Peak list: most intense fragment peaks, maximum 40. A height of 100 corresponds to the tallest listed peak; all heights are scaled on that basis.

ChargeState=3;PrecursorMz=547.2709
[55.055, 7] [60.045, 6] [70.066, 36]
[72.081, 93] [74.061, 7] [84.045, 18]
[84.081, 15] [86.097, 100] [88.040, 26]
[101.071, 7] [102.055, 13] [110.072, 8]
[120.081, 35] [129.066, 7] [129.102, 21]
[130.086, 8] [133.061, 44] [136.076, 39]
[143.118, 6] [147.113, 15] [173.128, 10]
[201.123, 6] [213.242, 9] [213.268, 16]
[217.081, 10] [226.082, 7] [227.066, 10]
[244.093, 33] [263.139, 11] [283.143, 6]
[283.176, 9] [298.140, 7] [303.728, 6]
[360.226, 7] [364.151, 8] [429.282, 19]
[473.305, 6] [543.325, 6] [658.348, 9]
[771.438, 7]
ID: DQVTDFYLDNPGKK
P(correct): 0.90
Modifications: none | Explained intensity: 77% | Backbone bonds with an ion: 6 of 13 | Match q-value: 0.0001 | Residues the ladder does not order: D1-Q2, V3-Y7, P11-K13
Peak identities: 70.07 (P immonium), 72.08 (V immonium), 74.06 (y1(2+)), 84.05 (Q-NH3 immonium), 84.08 (K-NH3 immonium), 86.10 (L/I immonium), 88.04 (a1), 101.07 (Q immonium), 120.08 (F immonium), 129.10 (y1-H2O), 130.09 (y1-NH3), 136.08 (Y immonium), 147.11 (y1), 173.13 (int. VT-CO), 201.12 (int. VT), 217.08 (int. TD), 226.08 (b2-H2O), 227.07 (b2-NH3), 244.09 (b2), 283.18 (int. PGK), 364.15 (int. TDF), 429.28 (y4), 543.33 (y5), 658.35 (y6), 771.44 (y7)

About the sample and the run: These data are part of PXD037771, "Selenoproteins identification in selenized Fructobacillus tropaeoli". The sample originates from Fructobacillus tropaeoli. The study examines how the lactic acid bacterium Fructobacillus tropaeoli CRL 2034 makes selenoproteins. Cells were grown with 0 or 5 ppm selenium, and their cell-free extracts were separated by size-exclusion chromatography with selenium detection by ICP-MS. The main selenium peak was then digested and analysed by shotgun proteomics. The sample: strain: CRL 2034; material: cell-free extract; medium: MRSf; time: 24 h growth; extract: size-exclusion chromatography selenium peak fraction, trypsin digest. Digest: trypsin. Which instrument and fragmentation? Q Exactive HF and HCD.